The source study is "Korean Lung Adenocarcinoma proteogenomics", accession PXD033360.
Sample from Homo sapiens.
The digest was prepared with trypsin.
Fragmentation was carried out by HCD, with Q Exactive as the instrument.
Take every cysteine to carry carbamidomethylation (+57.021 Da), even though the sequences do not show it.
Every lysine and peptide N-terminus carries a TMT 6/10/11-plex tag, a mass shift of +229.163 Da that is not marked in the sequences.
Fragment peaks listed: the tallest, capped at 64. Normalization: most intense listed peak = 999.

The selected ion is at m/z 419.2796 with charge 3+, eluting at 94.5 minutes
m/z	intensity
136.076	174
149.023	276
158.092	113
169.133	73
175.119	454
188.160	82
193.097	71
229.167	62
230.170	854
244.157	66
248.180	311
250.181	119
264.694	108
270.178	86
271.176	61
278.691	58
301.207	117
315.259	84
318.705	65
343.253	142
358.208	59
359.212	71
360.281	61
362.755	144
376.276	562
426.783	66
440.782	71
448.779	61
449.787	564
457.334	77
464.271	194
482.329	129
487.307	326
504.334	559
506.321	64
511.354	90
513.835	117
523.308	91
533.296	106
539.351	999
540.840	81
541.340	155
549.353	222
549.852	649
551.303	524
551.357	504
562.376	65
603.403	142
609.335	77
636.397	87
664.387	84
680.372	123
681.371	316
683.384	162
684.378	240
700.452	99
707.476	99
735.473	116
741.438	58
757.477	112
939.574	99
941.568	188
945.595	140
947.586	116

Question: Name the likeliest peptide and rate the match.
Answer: {"LRGPVQK": "secure"}

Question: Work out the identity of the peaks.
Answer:
230.170,whole tag
244.157,y2-NH3++
250.181,b2++
270.178,b3-NH3++
278.691,b3++
315.259,a1
318.705,b4-NH3++
343.253,b1
376.276,y1
440.782,b6++
448.779,y6-NH3++
482.329,b2-NH3
487.307,y2-NH3
504.334,y2
539.351,b3-NH3
603.403,y3
636.397,b4-NH3
700.452,y4
735.473,b5-NH3
757.477,y5